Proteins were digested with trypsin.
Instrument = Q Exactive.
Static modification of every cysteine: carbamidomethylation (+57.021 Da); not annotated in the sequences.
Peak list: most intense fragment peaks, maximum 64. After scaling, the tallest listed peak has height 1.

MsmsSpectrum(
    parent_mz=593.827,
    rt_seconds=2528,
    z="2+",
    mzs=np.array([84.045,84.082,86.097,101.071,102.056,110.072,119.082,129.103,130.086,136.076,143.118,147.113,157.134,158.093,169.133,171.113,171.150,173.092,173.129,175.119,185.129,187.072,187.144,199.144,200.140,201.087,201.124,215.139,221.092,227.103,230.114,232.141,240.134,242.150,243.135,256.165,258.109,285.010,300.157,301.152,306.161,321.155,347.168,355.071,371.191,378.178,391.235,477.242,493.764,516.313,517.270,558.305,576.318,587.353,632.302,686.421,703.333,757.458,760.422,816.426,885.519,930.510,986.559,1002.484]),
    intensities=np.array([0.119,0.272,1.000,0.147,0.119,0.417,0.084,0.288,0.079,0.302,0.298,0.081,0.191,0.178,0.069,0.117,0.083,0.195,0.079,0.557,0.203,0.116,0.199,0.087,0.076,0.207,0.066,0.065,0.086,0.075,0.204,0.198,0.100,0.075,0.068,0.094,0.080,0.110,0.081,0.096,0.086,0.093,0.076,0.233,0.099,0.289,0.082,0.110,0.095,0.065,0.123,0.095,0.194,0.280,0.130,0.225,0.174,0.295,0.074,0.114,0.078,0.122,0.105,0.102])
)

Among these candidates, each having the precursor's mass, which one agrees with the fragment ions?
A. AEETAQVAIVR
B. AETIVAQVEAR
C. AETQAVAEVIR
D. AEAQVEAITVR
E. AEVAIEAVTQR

Selected: C, AETQAVAEVIR.

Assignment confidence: 99%
Assignments:
| m/z | ion |
|---|---|
| 175.119 | y1 |
| 516.313 | y4 |
| 587.353 | y5 |
| 686.421 | y6 |
| 757.458 | y7 |
| 885.519 | y8 |
| 986.559 | y9 |
| 558.305 | y10++ |
| 201.087 | b2 |
| 158.093 | y1-NH3 |
| 173.092 | a2 |
| 242.150 | int. AVA |
| 300.157 | int. VAE |
| 301.152 | int. TQA |
| 371.191 | int. AVAE |
| 84.045 | imm E-H2O |
| 86.097 | imm L/I |
| 101.071 | imm Q |
| 102.056 | imm E |